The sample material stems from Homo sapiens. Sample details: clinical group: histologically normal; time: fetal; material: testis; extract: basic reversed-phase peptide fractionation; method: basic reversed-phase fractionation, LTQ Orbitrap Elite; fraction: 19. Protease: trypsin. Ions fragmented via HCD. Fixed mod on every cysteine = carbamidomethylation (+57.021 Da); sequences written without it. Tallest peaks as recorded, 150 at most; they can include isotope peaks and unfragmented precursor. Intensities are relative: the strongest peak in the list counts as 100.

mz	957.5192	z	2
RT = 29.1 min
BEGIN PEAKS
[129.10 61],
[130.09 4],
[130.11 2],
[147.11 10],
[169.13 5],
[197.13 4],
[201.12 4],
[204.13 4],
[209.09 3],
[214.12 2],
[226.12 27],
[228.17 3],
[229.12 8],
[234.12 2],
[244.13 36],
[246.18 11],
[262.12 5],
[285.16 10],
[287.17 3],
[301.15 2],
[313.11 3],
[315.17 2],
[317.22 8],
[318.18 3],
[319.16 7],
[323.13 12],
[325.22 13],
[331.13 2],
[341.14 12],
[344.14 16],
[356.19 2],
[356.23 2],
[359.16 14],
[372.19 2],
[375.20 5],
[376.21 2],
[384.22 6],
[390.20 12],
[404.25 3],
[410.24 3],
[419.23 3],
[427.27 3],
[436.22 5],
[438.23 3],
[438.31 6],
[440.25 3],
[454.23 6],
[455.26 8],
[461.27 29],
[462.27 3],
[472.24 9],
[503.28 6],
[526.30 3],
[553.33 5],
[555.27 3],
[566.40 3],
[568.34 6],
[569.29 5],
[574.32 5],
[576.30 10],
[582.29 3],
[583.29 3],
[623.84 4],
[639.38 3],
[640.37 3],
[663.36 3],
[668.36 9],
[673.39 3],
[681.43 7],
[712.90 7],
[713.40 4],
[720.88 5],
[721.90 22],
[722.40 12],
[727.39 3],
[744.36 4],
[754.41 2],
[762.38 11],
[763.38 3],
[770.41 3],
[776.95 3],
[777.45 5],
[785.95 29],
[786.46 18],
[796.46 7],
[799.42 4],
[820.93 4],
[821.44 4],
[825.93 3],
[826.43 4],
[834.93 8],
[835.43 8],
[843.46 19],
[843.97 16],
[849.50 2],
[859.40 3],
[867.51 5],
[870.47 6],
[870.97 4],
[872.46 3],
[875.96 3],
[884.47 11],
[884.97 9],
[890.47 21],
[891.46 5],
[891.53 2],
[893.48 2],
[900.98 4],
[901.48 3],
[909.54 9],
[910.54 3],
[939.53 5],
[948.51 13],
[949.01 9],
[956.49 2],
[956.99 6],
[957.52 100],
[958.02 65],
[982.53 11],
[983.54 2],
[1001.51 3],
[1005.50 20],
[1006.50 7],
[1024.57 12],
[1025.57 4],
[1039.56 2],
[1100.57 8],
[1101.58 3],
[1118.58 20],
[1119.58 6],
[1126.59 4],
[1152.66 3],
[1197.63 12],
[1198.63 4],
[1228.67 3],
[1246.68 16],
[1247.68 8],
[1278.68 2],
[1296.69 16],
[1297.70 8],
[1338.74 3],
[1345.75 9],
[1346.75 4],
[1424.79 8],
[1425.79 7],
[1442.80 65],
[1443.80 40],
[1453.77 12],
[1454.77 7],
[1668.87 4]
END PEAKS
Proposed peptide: IDDKPVKIDKWDGSAVK (confident)
Modified residues: none | Calculated monoisotopic mass: 1913.0258 Da | Error: -1.0 ppm | Explained intensity: 76% | Protein's organism: Homo sapiens | Residues whose order the peaks leave open: none
Annotation:
ion	m/z
y1	147.11
y2	246.18
y3	317.22
y4	404.25
y5	461.27
y6	576.30
y7	762.38
y8	890.47
y9	1005.50
y10	1118.58
y11	1246.68
y11^2+	623.84
y12	1345.75
y13	1442.80
y13^2+	721.90
y14^2+	785.95
y15^2+	843.46
y16^2+	900.98
b2	229.12
b3	344.14
b4	472.24
b5	569.29
b6	668.36
b7	796.46
b8	909.54
b9	1024.57
b10	1152.66
b11	1338.74
b12	1453.77
b12^2+	727.39
b14^2+	799.42
b15	1668.87
b15^2+	834.93
b16^2+	884.47
y1-H2O	129.10
y1-NH3	130.09
y2-H2O	228.17
y7-H2O	744.36
y8-H2O	872.46
y10-H2O	1100.57
y11-H2O	1228.67
y13-H2O	1424.79
y13-H2O^2+	712.90
y14-H2O^2+	776.95
b4-H2O	454.23
b8-H2O	891.53
b15-H2O^2+	825.93
b16-NH3^2+	875.96
a2	201.12
a6	640.37
precursor-H2O^2+	948.51
precursor^2+	957.52
int(PV-CO)	169.13
int(PV)	197.13
int(DK)	244.13
int(GSAV)	315.17
int(KPV)	325.22
int(DGSA)	331.13
int(DDK)	359.16
int(PVKI)	438.31
int(DKPV)	440.25
int(PVKID)	553.33
int(PVKIDK)	681.43
y1-H2O isotope	130.11
y5 isotope	462.27
y13-H2O^2+ isotope	713.40
y13^2+ isotope	722.40
y7 isotope	763.38
y14-H2O^2+ isotope	777.45
y14^2+ isotope	786.46
b15-H2O^2+ isotope	826.43
b15^2+ isotope	835.43
y15^2+ isotope	843.97
b16^2+ isotope	884.97
y16^2+ isotope	901.48
b8 isotope	910.54
precursor-H2O^2+ isotope	949.01
precursor^2+ isotope	958.02
y9 isotope	1006.50
b9 isotope	1025.57
y10-H2O isotope	1101.58
y10 isotope	1119.58
y11 isotope	1247.68
y12 isotope	1346.75
y13-H2O isotope	1425.79
y13 isotope	1443.80
b12 isotope	1454.77